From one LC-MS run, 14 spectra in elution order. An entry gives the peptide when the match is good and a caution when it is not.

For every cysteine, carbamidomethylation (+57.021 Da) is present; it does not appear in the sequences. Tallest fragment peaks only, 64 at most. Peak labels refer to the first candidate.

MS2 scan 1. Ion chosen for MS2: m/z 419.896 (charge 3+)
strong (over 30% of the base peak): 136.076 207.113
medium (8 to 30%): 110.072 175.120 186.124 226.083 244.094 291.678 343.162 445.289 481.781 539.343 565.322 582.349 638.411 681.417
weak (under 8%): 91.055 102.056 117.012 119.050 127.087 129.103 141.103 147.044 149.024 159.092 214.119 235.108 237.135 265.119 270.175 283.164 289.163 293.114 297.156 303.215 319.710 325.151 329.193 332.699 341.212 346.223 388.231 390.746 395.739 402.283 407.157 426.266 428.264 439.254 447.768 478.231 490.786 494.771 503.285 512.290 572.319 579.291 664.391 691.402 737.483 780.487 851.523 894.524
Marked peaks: {"y1": 175.120, "y2": 346.223, "y3": 445.289, "y4": 582.349, "y4^2": 291.678, "y5": 681.417, "y5^2": 341.212, "y6": 780.487, "y6^2": 390.746, "y7": 894.524, "y7^2": 447.768, "y8^2": 512.290, "b2": 235.108, "y2-NH3": 329.193, "y3-NH3": 428.264, "y4-NH3": 565.322, "y4-NH3^2": 283.164, "y5-NH3": 664.391, "y5-NH3^2": 332.699, "y7-NH3^2": 439.254, "y8-H2O^2": 503.285, "a2": 207.113, "internal NV-CO": 186.124, "internal NV": 214.119, "internal EN-H2O": 226.083, "internal VH": 237.135, "internal EN": 244.094, "internal YE-CO": 265.119, "internal YE": 293.114, "internal ENV-H2O": 325.151, "internal ENV": 343.162, "internal YEN": 407.157, "immonium E": 102.056, "immonium H": 110.072, "immonium Y": 136.076}
Call: AYENVVHVK[+43.0058]R
Estimated probability: 90%
Alternatives: -
Theoretical neutral mass: 1256.6626 Da
Share of listed intensity explained: 75%
Measured neutral mass: 1256.666 Da
Order taken from the database: A1-Y2

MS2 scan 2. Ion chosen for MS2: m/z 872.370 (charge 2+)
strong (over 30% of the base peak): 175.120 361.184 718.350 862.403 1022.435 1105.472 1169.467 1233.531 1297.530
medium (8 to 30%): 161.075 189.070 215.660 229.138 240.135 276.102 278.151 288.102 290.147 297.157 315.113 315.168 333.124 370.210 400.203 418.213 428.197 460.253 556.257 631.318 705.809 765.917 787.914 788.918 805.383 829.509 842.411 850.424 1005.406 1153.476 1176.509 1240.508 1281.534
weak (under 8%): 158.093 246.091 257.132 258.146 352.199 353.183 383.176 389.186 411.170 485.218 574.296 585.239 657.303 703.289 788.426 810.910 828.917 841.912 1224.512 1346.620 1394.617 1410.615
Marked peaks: {"y1": 175.120, "y2": 290.147, "y3": 361.184, "y4": 460.253, "y5": 574.296, "y6": 631.318, "y7": 718.350, "y8": 805.383, "y9": 862.403, "y10": 1022.435, "y11": 1169.467, "y11^2": 585.239, "y12": 1240.508, "y13": 1297.530, "y14": 1410.615, "y14^2": 705.809, "b2": 189.070, "b3": 246.091, "b4": 333.124, "y1-NH3": 158.093, "y10-NH3": 1005.406, "y11-CH4SO": 1105.472, "y12-CH4SO": 1176.509, "y13-CH4SO": 1233.531, "y14-CH4SO": 1346.620, "b4-H2O": 315.113, "b5-H2O": 428.197, "b6-H2O": 485.218, "b7-H2O": 556.257, "b8-CH4SO": 657.303, "b8-H2O": 703.289, "a2": 161.075, "internal GSL-H2O": 240.135, "internal GSL": 258.146, "internal MGS": 276.102, "internal GSLG": 315.168, "internal MGSL": 389.186}
Call: GMGSLGAM[+15.9949]CGSSGNVADR isolated at M+1
Estimated probability: 99%
Alternatives: -
Theoretical neutral mass: 1741.7182 Da
Share of listed intensity explained: 75%
Measured neutral mass: 1742.725 Da (M+1 peak)
Order taken from the database: G1-M2

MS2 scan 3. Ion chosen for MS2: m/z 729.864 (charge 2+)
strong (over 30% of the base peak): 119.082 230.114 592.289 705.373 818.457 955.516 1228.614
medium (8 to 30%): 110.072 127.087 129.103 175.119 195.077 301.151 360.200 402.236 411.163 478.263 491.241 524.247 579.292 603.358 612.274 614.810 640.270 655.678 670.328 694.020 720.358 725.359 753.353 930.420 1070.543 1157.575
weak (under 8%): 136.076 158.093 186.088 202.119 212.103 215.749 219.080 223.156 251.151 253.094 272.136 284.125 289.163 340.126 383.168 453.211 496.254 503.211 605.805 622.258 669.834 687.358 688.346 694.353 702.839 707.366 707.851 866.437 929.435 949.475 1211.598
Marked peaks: {"y1": 175.119, "y2": 289.163, "y3": 360.200, "y4": 491.241, "y5": 592.289, "y6": 705.373, "y7": 818.457, "y8": 955.516, "y8^2": 478.263, "y9": 1070.543, "y10": 1157.575, "y10^2": 579.292, "y11": 1228.614, "y11^2": 614.810, "b2": 230.114, "b3": 301.151, "b5": 503.211, "b6": 640.270, "b7": 753.353, "b8": 866.437, "y1-NH3": 158.093, "y2-NH3": 272.136, "y6-H2O": 687.358, "y6-NH3": 688.346, "y11-H2O^2": 605.805, "y12-H2O^2": 669.834, "y12-NH3^2": 670.328, "b2-H2O": 212.103, "b3-NH3": 284.125, "b6-H2O": 622.258, "b9-H2O": 949.475, "a2": 202.119, "a6": 612.274, "a7": 725.359, "precursor-H2O^2": 720.358, "internal AN": 186.088, "internal HI-CO": 223.156, "internal HI": 251.151, "internal DH": 253.094, "internal SDH": 340.126, "internal ASDH": 411.163, "internal SDHI": 453.211, "immonium H": 110.072}
Call: TQASDHIITMANR isolated at M+1
Estimated probability: 99%
Alternatives: -
Theoretical neutral mass: 1456.7093 Da
Share of listed intensity explained: 78%
Species: Methanococcus maripaludis
Measured neutral mass: 1457.713 Da (M+1 peak)
Order taken from the database: T1-Q2

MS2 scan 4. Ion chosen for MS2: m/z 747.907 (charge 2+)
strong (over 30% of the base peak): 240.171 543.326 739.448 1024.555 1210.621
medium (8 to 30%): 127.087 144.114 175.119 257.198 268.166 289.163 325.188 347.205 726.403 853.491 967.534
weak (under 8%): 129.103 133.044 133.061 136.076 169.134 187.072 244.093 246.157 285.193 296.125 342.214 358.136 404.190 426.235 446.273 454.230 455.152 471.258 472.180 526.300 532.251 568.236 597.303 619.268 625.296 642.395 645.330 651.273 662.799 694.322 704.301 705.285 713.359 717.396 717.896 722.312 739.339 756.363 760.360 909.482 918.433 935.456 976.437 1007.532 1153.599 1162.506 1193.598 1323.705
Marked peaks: {"y1": 175.119, "y2": 246.157, "y3": 347.205, "y4": 446.273, "y5": 543.326, "y6": 642.395, "y7": 739.448, "y8": 853.491, "y9": 967.534, "y10": 1024.555, "y11": 1153.599, "y12": 1210.621, "y13": 1323.705, "b2": 285.193, "b3": 342.214, "b4": 471.258, "b7": 756.363, "y5-NH3": 526.300, "y10-NH3": 1007.532, "y12-NH3": 1193.598, "y12-NH3^2": 597.303, "b2-NH3": 268.166, "b3-NH3": 325.188, "b4-NH3": 454.230, "b6-NH3": 625.296, "b7-NH3": 739.339, "b9-NH3": 935.456, "a1": 144.114, "a2": 257.198, "internal GE": 187.072, "internal GEG": 244.093, "internal GEGN": 358.136}
Call: [+43.0058]-KLGEGNNPVPVTAR
Estimated probability: 45%
Alternatives: K[+43.0058]LGEGNNPVPVTAR (prob. 45%)
The peaks do not settle the modification site.
Measured neutral mass: 1493.799 Da

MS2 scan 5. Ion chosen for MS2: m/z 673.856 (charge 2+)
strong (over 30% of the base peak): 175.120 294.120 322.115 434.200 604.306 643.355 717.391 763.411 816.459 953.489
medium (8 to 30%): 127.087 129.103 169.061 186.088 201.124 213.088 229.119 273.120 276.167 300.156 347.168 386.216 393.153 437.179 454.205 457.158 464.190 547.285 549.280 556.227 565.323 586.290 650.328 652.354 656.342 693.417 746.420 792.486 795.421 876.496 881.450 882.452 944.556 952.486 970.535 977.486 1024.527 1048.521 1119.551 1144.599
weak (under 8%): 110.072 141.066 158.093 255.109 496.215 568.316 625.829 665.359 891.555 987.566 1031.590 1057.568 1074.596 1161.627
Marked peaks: {"y1": 175.120, "y3": 347.168, "y4": 434.200, "y5": 547.285, "y6": 604.306, "y7": 717.391, "y8": 816.459, "y9": 987.566, "y10": 1074.596, "y11": 1161.627, "b2": 186.088, "b3": 273.120, "b11": 1057.568, "y6-H2O": 586.290, "y9-NH3": 970.535, "y11-NH3": 1144.599, "b2-NH3": 169.061, "b3-H2O": 255.109, "a2": 158.093, "internal LS": 201.124}
Call: ANSSK[+43.0058]VLGLSGDR
Estimated probability: 90%
Alternatives: -
Theoretical neutral mass: 1345.6950 Da
Share of listed intensity explained: 42%
Measured neutral mass: 1345.697 Da
Order taken from the database: A1-N2

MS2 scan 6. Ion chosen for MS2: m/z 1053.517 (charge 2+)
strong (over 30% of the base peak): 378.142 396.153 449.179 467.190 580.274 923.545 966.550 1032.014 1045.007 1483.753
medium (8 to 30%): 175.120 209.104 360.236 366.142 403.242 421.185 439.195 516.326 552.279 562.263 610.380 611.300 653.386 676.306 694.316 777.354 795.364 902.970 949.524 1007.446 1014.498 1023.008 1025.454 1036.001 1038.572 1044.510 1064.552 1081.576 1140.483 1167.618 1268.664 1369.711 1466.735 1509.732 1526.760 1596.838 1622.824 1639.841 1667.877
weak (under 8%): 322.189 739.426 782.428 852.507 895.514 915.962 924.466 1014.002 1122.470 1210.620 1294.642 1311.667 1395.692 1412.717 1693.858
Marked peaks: {"y1": 175.120, "y3": 403.242, "y4": 516.326, "y5": 653.386, "y6": 782.428, "y7": 895.514, "y8": 966.550, "y9": 1081.576, "y10": 1210.620, "y11": 1311.667, "y12": 1412.717, "y13": 1526.760, "y14": 1639.841, "y16^2": 924.466, "b3": 396.153, "b4": 467.190, "b5": 580.274, "b6": 694.316, "b7": 795.364, "b9": 1025.454, "b10": 1140.483, "y8-NH3": 949.524, "y9-NH3": 1064.552, "y11-NH3": 1294.642, "y12-NH3": 1395.692, "y13-NH3": 1509.732, "y14-NH3": 1622.824, "y15-NH3": 1693.858, "y16-NH3^2": 915.962, "b3-H2O": 378.142, "b4-H2O": 449.179, "b5-H2O": 562.263, "b6-H2O": 676.306, "b7-H2O": 777.354, "b9-H2O": 1007.446, "b10-H2O": 1122.470, "a4": 439.195, "a5": 552.279, "precursor-H2O^2": 1044.510, "precursor-NH3^2": 1045.007, "internal HA": 209.104, "internal HAI": 322.189}
Call: EEHAINTTEDALEHIGK[+43.0058]R
Estimated probability: 90%
Alternatives: -
Theoretical neutral mass: 2105.0138 Da
Share of listed intensity explained: 66%
Measured neutral mass: 2105.019 Da
Order taken from the database: G16-K17

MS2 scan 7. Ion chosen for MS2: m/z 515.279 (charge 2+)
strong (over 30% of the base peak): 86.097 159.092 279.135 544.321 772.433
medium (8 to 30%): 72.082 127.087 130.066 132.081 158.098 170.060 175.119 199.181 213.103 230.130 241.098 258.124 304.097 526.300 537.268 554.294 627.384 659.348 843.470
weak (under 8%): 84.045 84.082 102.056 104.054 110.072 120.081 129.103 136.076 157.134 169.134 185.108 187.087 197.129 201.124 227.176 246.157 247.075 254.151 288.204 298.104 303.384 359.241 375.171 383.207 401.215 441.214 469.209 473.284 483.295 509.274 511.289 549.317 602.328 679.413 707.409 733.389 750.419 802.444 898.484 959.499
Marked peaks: {"y1": 175.119, "y2": 246.157, "y3": 359.241, "y4": 473.284, "y5": 544.321, "y6": 659.348, "y7": 772.433, "y8": 843.470, "b2": 258.124, "a2": 230.130, "immonium L/I": 86.097, "immonium W": 159.092}
Call: WALDANLAR
Estimated probability: 99%
Alternatives: -
Theoretical neutral mass: 1028.5403 Da
Share of listed intensity explained: 39%
Species: Methanococcus maripaludis
Measured neutral mass: 1028.543 Da
Specificity: one end was not made by the enzyme
Order taken from the database: none

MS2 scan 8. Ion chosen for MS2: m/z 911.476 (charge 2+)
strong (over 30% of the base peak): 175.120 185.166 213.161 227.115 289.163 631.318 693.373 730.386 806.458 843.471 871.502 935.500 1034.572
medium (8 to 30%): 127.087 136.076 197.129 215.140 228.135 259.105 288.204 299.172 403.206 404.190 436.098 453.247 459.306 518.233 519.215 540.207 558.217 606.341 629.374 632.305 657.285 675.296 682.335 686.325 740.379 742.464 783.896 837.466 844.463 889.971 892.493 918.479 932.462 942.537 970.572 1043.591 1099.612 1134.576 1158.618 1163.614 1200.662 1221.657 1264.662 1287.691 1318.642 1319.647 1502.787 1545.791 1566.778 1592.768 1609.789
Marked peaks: {"y1": 175.120, "y2": 288.204, "y3": 459.306, "y4": 606.341, "y5": 693.373, "y6": 806.458, "y7": 935.500, "y8": 1034.572, "y9": 1163.614, "y10": 1264.662, "y15": 1609.789, "b2": 213.161, "y5-CH4SO": 629.374, "y6-CH4SO": 742.464, "y7-CH4SO": 871.502, "y7-NH3": 918.479, "y8-CH4SO": 970.572, "y9-CH4SO": 1099.612, "y10-CH4SO": 1200.662, "y11-CH4SO": 1287.691, "y15-CH4SO": 1545.791, "y15-NH3": 1592.768, "b6-H2O": 453.247, "a2": 185.166, "internal SGGG": 259.105}
Call: IVSGGGSTEVELSM[+15.9949]K[+43.0058]LR
Estimated probability: 90%
Alternatives: -
Theoretical neutral mass: 1820.9302 Da
Share of listed intensity explained: 49%
Measured neutral mass: 1820.937 Da
Order taken from the database: I1-V2, S3-S7

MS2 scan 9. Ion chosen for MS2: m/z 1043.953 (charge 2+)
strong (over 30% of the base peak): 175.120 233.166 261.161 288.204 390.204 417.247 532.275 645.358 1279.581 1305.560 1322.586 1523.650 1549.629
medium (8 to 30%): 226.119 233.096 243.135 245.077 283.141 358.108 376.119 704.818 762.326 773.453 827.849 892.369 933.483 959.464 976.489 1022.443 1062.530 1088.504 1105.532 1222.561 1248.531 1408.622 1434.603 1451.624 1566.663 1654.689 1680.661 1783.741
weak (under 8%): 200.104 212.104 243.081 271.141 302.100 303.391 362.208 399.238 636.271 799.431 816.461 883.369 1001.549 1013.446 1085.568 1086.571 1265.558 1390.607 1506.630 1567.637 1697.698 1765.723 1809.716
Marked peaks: no ion series assigned
Call: none found
Measured neutral mass: 2085.891 Da

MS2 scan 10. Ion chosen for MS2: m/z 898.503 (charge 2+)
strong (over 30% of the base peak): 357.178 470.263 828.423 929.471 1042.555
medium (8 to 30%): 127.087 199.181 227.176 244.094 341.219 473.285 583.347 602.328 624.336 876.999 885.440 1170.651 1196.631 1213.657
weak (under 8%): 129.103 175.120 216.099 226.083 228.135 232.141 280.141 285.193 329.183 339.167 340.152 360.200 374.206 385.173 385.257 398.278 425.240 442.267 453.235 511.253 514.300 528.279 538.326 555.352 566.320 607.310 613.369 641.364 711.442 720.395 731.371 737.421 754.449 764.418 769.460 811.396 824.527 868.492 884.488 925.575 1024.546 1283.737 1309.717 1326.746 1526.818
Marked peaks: {"y1": 175.120, "y2": 232.141, "y3": 360.200, "y4": 473.285, "y5": 602.328, "y6": 731.371, "y7": 828.423, "y8": 929.471, "y9": 1042.555, "y10": 1213.657, "y11": 1326.746, "b2": 227.176, "b3": 341.219, "b4": 470.263, "b5": 583.347, "b6": 754.449, "y7-NH3": 811.396, "y9-H2O": 1024.546, "y10-NH3": 1196.631, "y11-NH3": 1309.717, "b4-NH3": 453.235, "b5-NH3": 566.320, "b6-NH3": 737.421, "a2": 199.181, "a4": 442.267, "a5": 555.352, "internal NE-CO": 216.099, "internal NE-H2O": 226.083, "internal IN": 228.135, "internal NE": 244.094, "internal LK[+43.0058]": 285.193, "internal INE-H2O": 339.167, "internal INE": 357.178, "internal LK[+43.0058]L": 398.278, "internal NELK[+43.0058]": 528.279}
Call: LINELK[+43.0058]LTPEELQGR
Estimated probability: 90%
Alternatives: -
Theoretical neutral mass: 1794.9840 Da
Share of listed intensity explained: 77%
Species: Methanococcus maripaludis
Measured neutral mass: 1794.991 Da
Order taken from the database: none

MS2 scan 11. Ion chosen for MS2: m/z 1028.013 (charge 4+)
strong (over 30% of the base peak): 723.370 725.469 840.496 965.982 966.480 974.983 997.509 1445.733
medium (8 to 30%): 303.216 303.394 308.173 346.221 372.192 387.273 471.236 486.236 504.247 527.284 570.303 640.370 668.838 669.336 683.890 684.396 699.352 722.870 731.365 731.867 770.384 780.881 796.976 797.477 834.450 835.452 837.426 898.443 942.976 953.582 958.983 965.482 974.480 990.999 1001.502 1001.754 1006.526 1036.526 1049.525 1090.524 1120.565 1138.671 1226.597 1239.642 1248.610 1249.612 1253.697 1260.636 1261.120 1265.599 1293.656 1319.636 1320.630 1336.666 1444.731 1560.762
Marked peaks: no ion series assigned
Call: no peptide assigned
Measured neutral mass: 4108.023 Da

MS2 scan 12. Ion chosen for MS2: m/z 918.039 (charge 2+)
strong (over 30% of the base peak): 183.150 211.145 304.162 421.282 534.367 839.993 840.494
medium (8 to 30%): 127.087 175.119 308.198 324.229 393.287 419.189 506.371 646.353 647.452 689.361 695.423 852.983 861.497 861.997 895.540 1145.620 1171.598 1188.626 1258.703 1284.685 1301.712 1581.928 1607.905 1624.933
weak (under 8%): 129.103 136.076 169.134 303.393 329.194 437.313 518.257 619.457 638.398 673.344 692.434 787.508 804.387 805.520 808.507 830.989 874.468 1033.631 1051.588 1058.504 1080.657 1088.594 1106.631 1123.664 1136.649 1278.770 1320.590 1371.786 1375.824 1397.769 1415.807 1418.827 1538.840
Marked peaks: {"y1": 175.119, "y5": 689.361, "y6": 804.387, "y10": 1188.626, "y11": 1301.712, "y14": 1624.933, "y15^2": 861.497, "b2": 211.145, "b3": 308.198, "b4": 421.282, "b5": 534.367, "b6": 647.452, "b8": 805.520, "b15^2": 830.989, "y10-NH3": 1171.598, "y11-NH3": 1284.685, "y12-NH3": 1397.769, "y14-NH3": 1607.905, "y15-NH3^2": 852.983, "b8-H2O": 787.508, "a2": 183.150, "a4": 393.287, "a5": 506.371, "a6": 619.457, "internal PLI": 324.229, "internal PLIL": 437.313, "y15^2 13C": 861.997}
Call: IPPLILGTILDKVNE[+43.9898]R
Estimated probability: 80%
Alternatives: -
Measured neutral mass: 1834.063 Da

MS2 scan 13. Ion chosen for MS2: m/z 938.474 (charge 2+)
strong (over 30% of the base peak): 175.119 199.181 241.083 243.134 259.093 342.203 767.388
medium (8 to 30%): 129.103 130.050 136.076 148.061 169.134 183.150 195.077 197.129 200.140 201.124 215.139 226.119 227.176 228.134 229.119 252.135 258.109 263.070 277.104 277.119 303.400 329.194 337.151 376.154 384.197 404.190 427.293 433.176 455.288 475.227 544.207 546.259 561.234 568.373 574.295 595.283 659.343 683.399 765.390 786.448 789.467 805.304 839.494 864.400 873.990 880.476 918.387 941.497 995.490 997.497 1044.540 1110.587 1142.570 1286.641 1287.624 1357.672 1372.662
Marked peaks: {"y1": 148.061, "y2": 277.104, "b2": 227.176, "b3": 342.203, "b4": 455.288, "b5": 568.373, "b6": 683.399, "b12": 1372.662, "y1-H2O": 130.050, "y2-H2O": 259.093, "a2": 199.181, "a4": 427.293, "internal LM[+15.9949]D": 376.154, "internal GLM[+15.9949]D": 433.176}
Call: LLDILDEQGLM[+15.9949]DLLEE isolated at M+1
Estimated probability: 99%
Alternatives: -
Theoretical neutral mass: 1873.9231 Da
Share of listed intensity explained: 32%
Measured neutral mass: 1874.933 Da (M+1 peak)
Order taken from the database: E7-D12

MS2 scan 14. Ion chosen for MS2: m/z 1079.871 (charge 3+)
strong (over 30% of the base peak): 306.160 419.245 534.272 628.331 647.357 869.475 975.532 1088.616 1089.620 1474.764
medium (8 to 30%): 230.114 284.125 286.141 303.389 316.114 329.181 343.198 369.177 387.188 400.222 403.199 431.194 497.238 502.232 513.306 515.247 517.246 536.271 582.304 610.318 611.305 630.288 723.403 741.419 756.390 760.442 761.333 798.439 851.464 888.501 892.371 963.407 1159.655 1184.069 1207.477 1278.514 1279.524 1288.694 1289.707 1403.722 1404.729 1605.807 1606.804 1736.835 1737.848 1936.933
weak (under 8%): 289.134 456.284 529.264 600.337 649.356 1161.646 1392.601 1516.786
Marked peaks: {"y2": 306.160, "y3": 419.245, "y4": 534.272, "y5": 647.357, "y6": 760.442, "y7": 888.501, "y8": 975.532, "y9": 1088.616, "y10": 1159.655, "y11": 1288.694, "y12": 1403.722, "y13": 1474.764, "y14": 1605.807, "y15": 1736.835, "b3": 286.141, "b4": 387.188, "b5": 515.247, "b6": 628.331, "b7": 741.419, "b8": 798.439, "b9": 869.475, "y2-NH3": 289.134, "y4-NH3": 517.246, "b4-H2O": 369.177, "b5-H2O": 497.238, "b6-H2O": 610.318, "b6-NH3": 611.305, "b7-H2O": 723.403, "b9-H2O": 851.464, "a6": 600.337, "internal TQ": 230.114, "internal PAD": 284.125, "internal ADE": 316.114, "internal VTQ": 329.181, "internal TQI": 343.198, "internal AVTQ": 400.222, "internal PADF": 431.194, "internal TQIL": 456.284, "internal PADFA": 502.232, "internal PADFAQ": 630.288, "y9 13C": 1089.620, "y11 13C": 1289.707, "y12 13C": 1404.729, "y14 13C": 1606.804, "y15 13C": 1737.848}
Call: DAVTQILGAPADFAQMMADEAISQILDLMR isolated at M+3
Estimated probability: 85%
Alternatives: DAVTQILGAPADFAQ[+0.9840]MMADEAISQILDLMR isolated at M+2 (prob. 15%)
The 1 Da shift has two readings: isotope or deamidation.
Theoretical neutral mass: 3233.5771 Da
Share of listed intensity explained: 86%
Species: Methanococcus maripaludis
Measured neutral mass: 3236.591 Da (M+3 peak)
Order taken from the database: D1-V3, P10-Q15, M29-R30

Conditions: The specimen is from Methanococcus maripaludis. For digestion, trypsin was used. Instrument: Q Exactive, HCD.